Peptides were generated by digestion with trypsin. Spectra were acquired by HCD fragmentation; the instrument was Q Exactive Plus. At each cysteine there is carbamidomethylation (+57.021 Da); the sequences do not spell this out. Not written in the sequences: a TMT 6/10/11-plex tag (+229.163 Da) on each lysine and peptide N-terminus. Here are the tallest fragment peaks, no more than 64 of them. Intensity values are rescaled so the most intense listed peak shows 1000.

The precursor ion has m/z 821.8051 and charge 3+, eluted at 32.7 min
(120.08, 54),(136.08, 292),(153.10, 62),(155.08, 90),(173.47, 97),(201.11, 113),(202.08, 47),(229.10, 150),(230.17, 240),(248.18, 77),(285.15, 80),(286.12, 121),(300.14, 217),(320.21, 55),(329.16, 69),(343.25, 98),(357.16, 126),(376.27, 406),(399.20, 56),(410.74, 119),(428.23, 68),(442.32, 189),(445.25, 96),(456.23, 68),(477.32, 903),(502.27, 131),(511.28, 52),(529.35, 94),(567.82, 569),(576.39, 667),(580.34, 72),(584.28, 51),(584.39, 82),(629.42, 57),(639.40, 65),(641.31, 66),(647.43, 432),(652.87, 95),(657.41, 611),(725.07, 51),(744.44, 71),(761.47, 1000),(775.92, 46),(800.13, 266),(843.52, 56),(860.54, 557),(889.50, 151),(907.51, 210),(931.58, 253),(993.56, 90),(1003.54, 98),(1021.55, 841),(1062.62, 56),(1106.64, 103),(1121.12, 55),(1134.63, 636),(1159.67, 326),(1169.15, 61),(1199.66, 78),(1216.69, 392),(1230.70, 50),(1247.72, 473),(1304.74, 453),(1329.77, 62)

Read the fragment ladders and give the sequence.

Precursor m/z = 821.8051, charge = 3+, neutral mass = 2462.393 Da.

y ions, from the C-terminus, starting at water plus a proton (19.018):
y1 376.27: +357.25 = K(+229.16)
y2 477.32: +101.05 = T
y3 576.39: +99.07 = V
y4 647.43: +71.04 = A
y5 761.47: +114.04 = N
y6 860.54: +99.07 = V
y7 931.58: +71.04 = A
y8 1062.62: +131.04 = M
y9 1159.67: +97.05 = P
y10 1216.69: +57.02 = G
y11 1329.77: +113.08 = L/I
Whole peptide (MH+) minus the last y ion: 1133.63 = an unread stretch

For the b series, read from the N-terminus and start from a proton (1.007):
b1 343.25: +342.24 = L/I with the terminal +229.16
b2 442.32: +99.07 = V
b3 529.35: +87.03 = S
b4 657.41: +128.06 = Q
b6 907.51: +250.10 = maybe S + Y; order not shown
b7 1021.55: +114.04 = N
b8 1134.63: +113.08 = L/I
b9 1247.72: +113.09 = L/I
b10 1304.74: +57.02 = G

Combined: LVSQ[250.10]NLLGPMAVNAVTK. These steps give only the mass of each gap. Mass does not tell L from I, so L stands for either.

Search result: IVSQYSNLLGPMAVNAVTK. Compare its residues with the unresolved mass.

Gap 250.10 -> YS (250.095)
Whole peptide: calculated 2462.397 Da, measured 2462.393.

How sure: near certain
Assignments: 761.47 = y5; 477.32 = y2; 1021.55 = b7; 576.39 = y3; 1134.63 = b8; 657.41 = b4; 860.54 = y6; 1247.72 = b9; 1304.74 = b10; 647.43 = y4; 376.27 = y1; 1216.69 = y10; 1159.67 = y9; 136.08 = immonium Y; 931.58 = y7; 230.17 = whole tag; 300.14 = internal PMA; 907.51 = b6; 442.32 = b2; 889.50 = b6-H2O; 229.10 = internal PM; 357.16 = internal GPMA; 286.12 = internal GPM; 201.11 = internal PM-CO; 1106.64 = a8; 343.25 = b1; 1003.54 = b7-H2O; 529.35 = b3; 155.08 = internal GP; 285.15 = internal AVN; 1199.66 = y10-NH3; 580.34 = y9++; 744.44 = y5-NH3; 639.40 = b4-H2O; 1329.77 = y11; 629.42 = y4-H2O; 1062.62 = y8; 843.52 = y6-NH3; 399.20 = internal LGPM; 584.28 = internal PMAVNA; 1230.70 = b9-NH3; 202.08 = internal SN